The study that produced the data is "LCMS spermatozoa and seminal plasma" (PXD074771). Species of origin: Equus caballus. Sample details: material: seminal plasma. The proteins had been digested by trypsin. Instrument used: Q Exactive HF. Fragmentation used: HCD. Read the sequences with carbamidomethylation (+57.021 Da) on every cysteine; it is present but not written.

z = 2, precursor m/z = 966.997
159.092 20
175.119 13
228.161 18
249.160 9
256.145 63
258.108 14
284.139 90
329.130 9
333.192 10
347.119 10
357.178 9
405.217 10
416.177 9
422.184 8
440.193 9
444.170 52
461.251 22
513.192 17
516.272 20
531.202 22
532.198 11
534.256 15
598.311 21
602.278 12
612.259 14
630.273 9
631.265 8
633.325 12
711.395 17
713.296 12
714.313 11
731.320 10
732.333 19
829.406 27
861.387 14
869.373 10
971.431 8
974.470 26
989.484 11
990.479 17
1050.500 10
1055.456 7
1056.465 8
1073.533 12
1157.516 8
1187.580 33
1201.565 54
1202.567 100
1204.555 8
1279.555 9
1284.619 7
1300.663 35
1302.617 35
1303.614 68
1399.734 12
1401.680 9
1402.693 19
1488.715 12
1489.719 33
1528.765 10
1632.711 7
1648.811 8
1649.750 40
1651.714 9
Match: YLQEVINVLETDGHFR
Confidence: high, 99%
Lower-ranked matches: none found
Backbone bonds with an ion: 9 of 15
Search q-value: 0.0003
Organism: Equus caballus
Measured neutral mass: 1931.979 Da
Marked peaks:
- y(1), 175.12
- y(4), 516.27
- y(7), 861.39
- y(8), 974.47
- y(9), 1073.53
- y(10), 1187.58
- y(11), 1300.66
- y(12), 1399.73
- y(13), 1528.77
- b(3), 405.22
- b(4), 534.26
- b(5), 633.33
- a(2), 249.16